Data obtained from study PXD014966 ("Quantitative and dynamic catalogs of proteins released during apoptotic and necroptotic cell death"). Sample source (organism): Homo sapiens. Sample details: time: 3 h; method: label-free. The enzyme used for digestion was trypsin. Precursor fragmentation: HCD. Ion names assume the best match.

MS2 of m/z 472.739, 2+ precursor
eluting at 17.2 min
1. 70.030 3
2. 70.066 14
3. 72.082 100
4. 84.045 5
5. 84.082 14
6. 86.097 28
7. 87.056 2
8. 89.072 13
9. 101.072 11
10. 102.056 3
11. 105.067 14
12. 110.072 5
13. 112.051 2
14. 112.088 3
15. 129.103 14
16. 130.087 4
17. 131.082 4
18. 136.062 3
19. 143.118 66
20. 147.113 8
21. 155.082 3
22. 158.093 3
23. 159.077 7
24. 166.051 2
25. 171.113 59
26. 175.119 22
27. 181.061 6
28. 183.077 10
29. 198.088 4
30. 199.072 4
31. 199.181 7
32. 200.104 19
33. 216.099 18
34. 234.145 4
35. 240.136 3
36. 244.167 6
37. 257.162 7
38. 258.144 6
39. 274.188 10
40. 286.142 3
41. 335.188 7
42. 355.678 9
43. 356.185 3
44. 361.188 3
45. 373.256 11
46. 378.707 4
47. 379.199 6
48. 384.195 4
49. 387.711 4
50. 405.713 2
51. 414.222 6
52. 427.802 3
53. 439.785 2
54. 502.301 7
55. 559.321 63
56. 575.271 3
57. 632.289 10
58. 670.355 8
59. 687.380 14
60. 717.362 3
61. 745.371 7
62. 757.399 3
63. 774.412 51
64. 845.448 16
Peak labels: immonium L/I at 86.097, b2 at 200.104, immonium P at 70.066, immonium K-NH3 at 84.082, y1-H2O at 129.103, immonium Q at 101.072, b2-NH3 at 183.077, y6 at 632.289, y1 at 147.113, y7 at 745.371, immonium E-H2O at 84.045, y1-NH3 at 130.087, y2 at 234.145, y5 at 575.271, immonium E at 102.056
Interpretation: AQLGPDESK
ID confidence: highly likely
Other candidates: none
Monoisotopic mass: 943.4611 Da
Share of listed intensity explained: 20%
Bond coverage: 5 of 8
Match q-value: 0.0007
Source protein: Histidine--tRNA ligase, cytoplasmic (HARS1, P12081)
Location: 43-51
Species: Homo sapiens
Neutral mass: 943.463 Da
Stretches of unproven order: A1-Q2, P5-E7